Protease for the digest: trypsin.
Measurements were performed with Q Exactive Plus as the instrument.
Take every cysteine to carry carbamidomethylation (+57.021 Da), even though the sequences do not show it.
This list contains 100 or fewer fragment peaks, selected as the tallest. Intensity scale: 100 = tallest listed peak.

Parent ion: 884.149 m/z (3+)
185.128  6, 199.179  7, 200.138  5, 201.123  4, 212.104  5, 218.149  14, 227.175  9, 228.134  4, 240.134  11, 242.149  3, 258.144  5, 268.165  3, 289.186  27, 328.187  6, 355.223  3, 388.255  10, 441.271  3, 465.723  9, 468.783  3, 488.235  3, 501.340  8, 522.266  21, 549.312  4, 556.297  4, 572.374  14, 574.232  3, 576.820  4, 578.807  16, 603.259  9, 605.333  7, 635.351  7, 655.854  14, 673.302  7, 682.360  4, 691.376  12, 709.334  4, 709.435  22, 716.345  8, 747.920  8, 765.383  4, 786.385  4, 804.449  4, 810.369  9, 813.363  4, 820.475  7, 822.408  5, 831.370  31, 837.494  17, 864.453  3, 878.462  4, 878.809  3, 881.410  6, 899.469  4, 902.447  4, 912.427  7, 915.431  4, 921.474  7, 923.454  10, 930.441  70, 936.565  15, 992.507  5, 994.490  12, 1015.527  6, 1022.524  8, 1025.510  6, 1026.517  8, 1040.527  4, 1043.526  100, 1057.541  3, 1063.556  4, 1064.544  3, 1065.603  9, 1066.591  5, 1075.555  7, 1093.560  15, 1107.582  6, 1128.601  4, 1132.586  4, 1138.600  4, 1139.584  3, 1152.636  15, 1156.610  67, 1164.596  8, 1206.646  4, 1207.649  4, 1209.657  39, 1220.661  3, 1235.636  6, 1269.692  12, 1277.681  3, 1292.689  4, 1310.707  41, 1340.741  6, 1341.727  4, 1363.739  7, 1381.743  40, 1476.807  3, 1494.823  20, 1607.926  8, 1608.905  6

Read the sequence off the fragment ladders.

The neutral mass calculated from the precursor m/z 884.149 and charge 3+ is 2649.425 Da.

From a start of water plus a proton (19.018), the y ions read from the C-terminal end:
y2 218.149: +199.131 = a gap consistent with A + K
y3 289.186: +71.037 = A
y4 388.255: +99.069 = V
y5 501.340: +113.085 = L/I
y6 572.374: +71.034 = A
y7 709.435: +137.061 = H
y8 837.494: +128.059 = Q
y9 936.565: +99.071 = V
y10 1065.603: +129.038 = E
y11 1152.636: +87.033 = S
y12 1209.657: +57.021 = G
y13 1310.707: +101.050 = T
y14 1381.743: +71.036 = A
y15 1494.823: +113.080 = L/I
y16 1607.926: +113.103 = L/I
From the last y ion up to MH+: 1042.51 = a stretch that the mass alone does not identify

b ladder (N-terminus first), start = proton (1.007):
b2 258.144: +257.137 = a gap consistent with E + K, or R + T
b4 488.235: +230.091 = a gap consistent with E + T, or M + V
b5 603.259: +115.024 = D
b6 716.345: +113.086 = L/I
b7 831.370: +115.025 = D
b8 930.441: +99.071 = V
b9 1043.526: +113.085 = L/I
b10 1156.610: +113.084 = L/I
b11 1269.692: +113.082 = L/I
b12 1340.741: +71.049 = A

These steps get as far as [257.137 Da][230.091 Da]DLDVLLLATGSEVQHALVA[199.131 Da], leaving the gaps open. Each L may be isoleucine.

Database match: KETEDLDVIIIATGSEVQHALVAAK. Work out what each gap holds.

- KE: calculated 257.138, observed 257.137
- TE: calculated 230.090, observed 230.091
- AK: calculated 199.132, observed 199.131
Peptide mass: 2649.423 Da (calculated).

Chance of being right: 0.99
Explained peaks:
y2	218.149
y3	289.186
y4	388.255
y5	501.340
y6	572.374
y7	709.435
y7 2+	355.223
y8	837.494
y9	936.565
y9 2+	468.783
y10	1065.603
y11	1152.636
y11 2+	576.820
y12	1209.657
y12 2+	605.333
y13	1310.707
y13 2+	655.854
y14	1381.743
y14 2+	691.376
y15	1494.823
y15 2+	747.920
y16	1607.926
b2	258.144
b4	488.235
b5	603.259
b6	716.345
b7	831.370
b8	930.441
b8 2+	465.723
b9	1043.526
b9 2+	522.266
b10	1156.610
b10 2+	578.807
b11	1269.692
b11 2+	635.351
b12	1340.741
b20 2+	1075.555
y2-H2O	200.138
y2-NH3	201.123
y8-NH3	820.475
y13-H2O	1292.689
y14-H2O	1363.739
y15-H2O	1476.807
b2-H2O	240.134
b7-H2O	813.363
b8-H2O	912.427
b9-H2O	1025.510
b10-H2O	1138.600
b10-NH3	1139.584
a8	902.447
a9	1015.527
precursor-NH3 3+	878.462
internal-IA	185.128
internal-II-CO	199.179
internal-II	227.175
internal-VQ	228.134
internal-VAA	242.149
internal-LDV	328.187
internal-LDVI	441.271
b9-H2O 13C	1026.517